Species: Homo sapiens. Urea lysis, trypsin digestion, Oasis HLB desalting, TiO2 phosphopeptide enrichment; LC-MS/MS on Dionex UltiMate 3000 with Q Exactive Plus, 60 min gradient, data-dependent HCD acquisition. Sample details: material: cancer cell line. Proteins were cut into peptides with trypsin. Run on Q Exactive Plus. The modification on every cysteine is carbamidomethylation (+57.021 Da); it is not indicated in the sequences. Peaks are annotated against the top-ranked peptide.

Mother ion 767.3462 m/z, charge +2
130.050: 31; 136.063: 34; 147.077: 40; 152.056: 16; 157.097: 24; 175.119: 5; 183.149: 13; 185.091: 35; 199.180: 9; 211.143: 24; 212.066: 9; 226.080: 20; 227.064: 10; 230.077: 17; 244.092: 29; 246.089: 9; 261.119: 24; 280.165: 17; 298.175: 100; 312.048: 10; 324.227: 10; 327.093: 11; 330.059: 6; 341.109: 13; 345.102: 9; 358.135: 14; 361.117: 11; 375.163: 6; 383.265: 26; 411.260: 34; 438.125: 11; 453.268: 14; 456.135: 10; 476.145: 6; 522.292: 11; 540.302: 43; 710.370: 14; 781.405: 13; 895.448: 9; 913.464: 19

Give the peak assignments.
130.050 is y1-NH3+ | 147.077 is y1+ | 157.097 is a2+ | 183.149 is internal-PL-CO | 185.091 is b2+ | 211.143 is internal-PL | 230.077 is internal-DN | 244.092 is y2-NH3+ | 246.089 is internal-NM | 261.119 is y2+ | 280.165 is b3-H2O+ | 298.175 is b3+ | 324.227 is internal-PLI | 358.135 is y3-NH3+ | 361.117 is internal-NMD | 375.163 is y3+ | 383.265 is a4+ | 411.260 is b4+ | 453.268 is internal-PLIE | 522.292 is b5-H2O+ | 540.302 is b5+ | 710.370 is b7-H2O+ | 781.405 is b8-H2O+ | 895.448 is b9-H2O+ | 913.464 is b9+

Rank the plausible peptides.
SPLIESTANMDNNQ
Est. probability: 0.99

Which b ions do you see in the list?
b2, b3, b4, b5 and b9.

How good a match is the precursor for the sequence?
Calculated m/z 767.3461 implies an error of +0.1 ppm.

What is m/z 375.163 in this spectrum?
m/z 375.163: y3+, the last 3 residues (NNQ), charge 1+.

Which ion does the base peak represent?
At m/z 298.175 the ion is b3+, which denotes the first 3 residues (SPL), charge 1+.